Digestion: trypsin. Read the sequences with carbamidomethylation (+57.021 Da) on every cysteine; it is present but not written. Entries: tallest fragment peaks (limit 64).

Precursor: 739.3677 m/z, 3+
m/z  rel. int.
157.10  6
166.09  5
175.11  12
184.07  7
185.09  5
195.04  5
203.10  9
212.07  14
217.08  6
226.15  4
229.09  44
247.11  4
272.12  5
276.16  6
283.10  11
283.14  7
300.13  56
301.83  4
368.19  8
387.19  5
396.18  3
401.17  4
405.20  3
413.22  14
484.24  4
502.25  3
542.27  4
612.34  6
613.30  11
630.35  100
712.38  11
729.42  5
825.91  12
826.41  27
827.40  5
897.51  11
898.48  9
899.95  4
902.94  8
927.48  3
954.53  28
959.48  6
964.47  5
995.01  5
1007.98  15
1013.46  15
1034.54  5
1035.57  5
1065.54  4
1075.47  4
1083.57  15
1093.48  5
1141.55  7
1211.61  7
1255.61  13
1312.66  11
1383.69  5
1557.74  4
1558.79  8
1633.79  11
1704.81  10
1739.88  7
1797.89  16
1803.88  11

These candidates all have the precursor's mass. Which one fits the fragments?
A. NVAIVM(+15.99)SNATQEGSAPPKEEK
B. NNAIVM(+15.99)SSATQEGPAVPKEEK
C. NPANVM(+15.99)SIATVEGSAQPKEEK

Option B, NNAIVM(+15.99)SSATQEGPAVPKEEK.

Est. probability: 0.99
Annotated peaks: y(3)++ (203.10), b(2)-NH3 (212.07), int(PK) (226.15), b(2) (229.09), int(VM(+15.99)) (247.11), y(2) (276.16), b(3)-NH3 (283.10), b(3) (300.13), y(3)-H2O (387.19), y(3) (405.20), b(4) (413.22), int(PKEE) (484.24), y(5)-H2O (612.34), y(5) (630.35), y(6) (729.42), y(8) (897.51), y(9) (954.53), y(10)-H2O (1065.54), y(10) (1083.57), y(11) (1211.61), y(12) (1312.66), y(16) (1704.81), y(17)-CH4SO (1739.88), y(17) (1803.88)